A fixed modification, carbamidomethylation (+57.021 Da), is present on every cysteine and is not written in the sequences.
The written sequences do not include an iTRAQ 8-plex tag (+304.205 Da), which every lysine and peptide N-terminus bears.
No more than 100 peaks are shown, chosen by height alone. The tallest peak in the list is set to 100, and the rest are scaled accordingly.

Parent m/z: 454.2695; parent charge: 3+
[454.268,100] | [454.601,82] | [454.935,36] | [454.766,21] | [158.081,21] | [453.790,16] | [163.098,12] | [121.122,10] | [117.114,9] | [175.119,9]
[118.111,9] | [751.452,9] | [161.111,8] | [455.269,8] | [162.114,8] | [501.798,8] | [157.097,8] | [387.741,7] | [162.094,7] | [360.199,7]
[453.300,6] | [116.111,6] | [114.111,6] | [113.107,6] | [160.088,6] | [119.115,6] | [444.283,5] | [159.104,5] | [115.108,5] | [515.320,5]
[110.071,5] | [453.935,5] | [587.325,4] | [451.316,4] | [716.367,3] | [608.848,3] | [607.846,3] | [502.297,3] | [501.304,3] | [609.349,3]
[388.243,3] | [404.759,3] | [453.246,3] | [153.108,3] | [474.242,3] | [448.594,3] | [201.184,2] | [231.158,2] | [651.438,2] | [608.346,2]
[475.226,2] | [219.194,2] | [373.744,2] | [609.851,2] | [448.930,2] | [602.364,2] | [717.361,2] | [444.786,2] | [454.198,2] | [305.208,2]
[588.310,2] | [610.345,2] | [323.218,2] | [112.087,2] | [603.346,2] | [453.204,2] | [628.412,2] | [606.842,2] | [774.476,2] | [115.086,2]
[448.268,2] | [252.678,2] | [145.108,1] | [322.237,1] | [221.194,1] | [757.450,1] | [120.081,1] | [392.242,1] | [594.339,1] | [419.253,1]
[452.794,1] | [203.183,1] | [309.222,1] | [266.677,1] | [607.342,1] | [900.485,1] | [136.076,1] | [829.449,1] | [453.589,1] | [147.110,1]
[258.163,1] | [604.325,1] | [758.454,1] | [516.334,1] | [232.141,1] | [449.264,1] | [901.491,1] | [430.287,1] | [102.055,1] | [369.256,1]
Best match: RAIELNQGR
How sure: 0.99
Competing matches: n/a
Modified residues: only the fixed ones | Chemical formula: C50[13C]7H101N20[15N]O17 | Monoisotopic mass: 1359.7890 Da | Intensity explained: 61% | Bonds covered: 8 of 8 | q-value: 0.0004 | Measured neutral mass: 1359.787 Da | Order not fixed by the main ion series: none
Peak assignments: 454.27 = p+++ | 454.60 = p+++ iso1 | 454.94 = p+++ iso2 | 121.12 = reporter | 117.11 = reporter | 175.12 = y1 | 118.11 = reporter | 455.27 = p+++ iso3 | 387.74 = b4++ | 360.20 = y3 | 116.11 = reporter | 114.11 = reporter | 113.11 = reporter | 119.12 = reporter | 444.28 = b5++ | 115.11 = reporter | 515.32 = b2-NH3 | 587.33 = y5 | 716.37 = y6 | 501.30 = b6++ | 388.24 = b4++ iso1 | 474.24 = y4 | 448.59 = p-NH3+++ | 231.16 = b1++ | 448.93 = p-NH3+++ iso1 | 444.79 = b5++ iso1 | 323.22 = b3++ | 112.09 = R-NH3 immonium | 628.41 = b3-NH3 | 774.48 = b4 | 448.27 = p-H2O+++ | 757.45 = b4-NH3 | 266.68 = b2++ | 900.49 = y8 | 829.45 = y7 | 258.16 = b2-NH3++ | 758.45 = b4-NH3 iso1 | 232.14 = y2 | 449.26 = p-NH3+++ iso2 | 901.49 = y8 iso1 | 102.06 = E immonium

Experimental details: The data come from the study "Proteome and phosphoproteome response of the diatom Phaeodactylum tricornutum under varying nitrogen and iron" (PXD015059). Species sampled: Phaeodactylum tricornutum. Sample conditions: material: cells. The protein sample was treated with trypsin for digestion. Instrument for these spectra: LTQ Orbitrap Velos.